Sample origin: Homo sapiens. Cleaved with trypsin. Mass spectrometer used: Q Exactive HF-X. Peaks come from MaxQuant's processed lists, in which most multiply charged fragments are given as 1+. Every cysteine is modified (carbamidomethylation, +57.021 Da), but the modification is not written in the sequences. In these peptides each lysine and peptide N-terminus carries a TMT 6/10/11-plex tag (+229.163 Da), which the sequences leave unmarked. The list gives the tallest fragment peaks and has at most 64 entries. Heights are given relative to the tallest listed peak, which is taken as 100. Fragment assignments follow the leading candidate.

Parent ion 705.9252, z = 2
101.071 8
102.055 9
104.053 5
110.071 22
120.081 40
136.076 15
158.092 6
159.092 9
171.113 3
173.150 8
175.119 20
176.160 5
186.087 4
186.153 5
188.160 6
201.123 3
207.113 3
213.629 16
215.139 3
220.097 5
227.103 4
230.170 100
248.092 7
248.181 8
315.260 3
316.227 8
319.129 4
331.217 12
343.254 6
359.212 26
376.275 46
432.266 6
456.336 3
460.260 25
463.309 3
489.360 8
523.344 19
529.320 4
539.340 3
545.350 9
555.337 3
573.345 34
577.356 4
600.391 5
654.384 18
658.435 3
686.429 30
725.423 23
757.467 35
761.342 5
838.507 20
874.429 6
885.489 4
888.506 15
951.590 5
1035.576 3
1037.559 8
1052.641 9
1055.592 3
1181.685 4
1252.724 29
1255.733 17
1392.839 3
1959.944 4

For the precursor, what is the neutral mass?
Neutral mass = 2 × (m/z − 1.00728) = 1409.836 Da.

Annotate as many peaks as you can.
102.055 immonium E; 104.053 immonium M; 120.081 immonium F; 215.139 internal TL; 230.170 intact tag; 331.217 a1; 359.212 b1; 376.275 y1; 432.266 a2; 460.260 b2; 523.344 y2; 545.350 a3; 555.337 b3-H2O; 573.345 b3; 654.384 y3; 658.435 a4; 686.429 b4; 725.423 y4; 757.467 b5; 838.507 y5; 888.506 b6; 951.590 y6; 1035.576 b7; 1052.641 y7

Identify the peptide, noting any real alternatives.
ETLLAMFK 0.99

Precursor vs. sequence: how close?
Against the calculated m/z of 705.9252, the error is 0.0 ppm.